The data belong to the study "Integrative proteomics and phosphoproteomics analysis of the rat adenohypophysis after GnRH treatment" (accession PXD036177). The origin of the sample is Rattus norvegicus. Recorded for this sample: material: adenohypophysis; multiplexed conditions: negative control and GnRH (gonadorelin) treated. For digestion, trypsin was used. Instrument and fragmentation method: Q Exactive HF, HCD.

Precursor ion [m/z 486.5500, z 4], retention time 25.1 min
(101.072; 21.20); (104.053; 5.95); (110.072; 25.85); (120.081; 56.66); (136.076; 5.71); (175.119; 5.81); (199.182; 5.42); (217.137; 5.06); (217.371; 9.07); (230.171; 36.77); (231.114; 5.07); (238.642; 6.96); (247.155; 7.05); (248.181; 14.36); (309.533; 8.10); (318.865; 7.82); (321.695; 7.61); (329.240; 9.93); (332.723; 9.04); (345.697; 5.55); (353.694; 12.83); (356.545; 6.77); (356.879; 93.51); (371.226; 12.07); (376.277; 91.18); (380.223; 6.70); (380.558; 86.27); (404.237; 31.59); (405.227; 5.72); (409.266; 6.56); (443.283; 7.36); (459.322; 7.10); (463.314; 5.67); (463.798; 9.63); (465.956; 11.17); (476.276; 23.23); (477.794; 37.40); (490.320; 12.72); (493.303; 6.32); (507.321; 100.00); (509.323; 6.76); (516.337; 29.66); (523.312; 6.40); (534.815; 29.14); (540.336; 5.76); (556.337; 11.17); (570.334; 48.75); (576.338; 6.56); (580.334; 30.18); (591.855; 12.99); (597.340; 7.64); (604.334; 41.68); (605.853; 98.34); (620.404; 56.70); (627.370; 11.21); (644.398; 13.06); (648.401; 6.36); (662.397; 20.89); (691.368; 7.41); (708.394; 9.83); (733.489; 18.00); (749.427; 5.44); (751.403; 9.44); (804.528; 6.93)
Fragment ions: 376.277 (y1 +K[TMT6plex]), 507.321 (y2 +M), 620.404 (y3 +I), 733.489 (y4 +I), 804.528 (y5 +A), 409.266 (b3^2+ +[TMT6plex]-K[TMT6plex]ET), 477.794 (b4^2+ +H), 318.865 (b4^3+), 534.815 (b5^2+ +N), 356.879 (b5^3+), 570.334 (b6^2+ +A), 380.558 (b6^3+), 605.853 (b7^2+ +A), 404.237 (b7^3+), 662.397 (b8^2+ +I), 523.312 (b10^3+ +IM), 597.340 (b7-17^2+), 648.401 (precursor^3+), 104.053 (Imm-M), 110.072 (Imm-H), 230.171 (intact tag)
Top hit: [TMT6plex]-K[TMT6plex]ETHNAAIIMK[TMT6plex]
Estimated confidence: 99%
Elemental formula: C78[13C]12H154N19[15N]3O22S
Calculated monoisotopic mass: 1942.1642 Da
Mass error: +3.4 ppm
Intensity explained: 62%
Backbone bonds with an ion: 8 of 10
Source protein: Glia maturation factor beta (Gmfb, Q63228)
Protein positions: 25-35
Neutral mass: 1942.171 Da
Probably mixed in: [TMT6plex]-VM[Oxidation]QFQGM[Oxidation]K[TMT6plex], charge 3, m/z 486.93; its peaks: 476.276 (b2), 580.334 (y3), 604.334 (b3), 708.394 (y4), 751.403 (b4)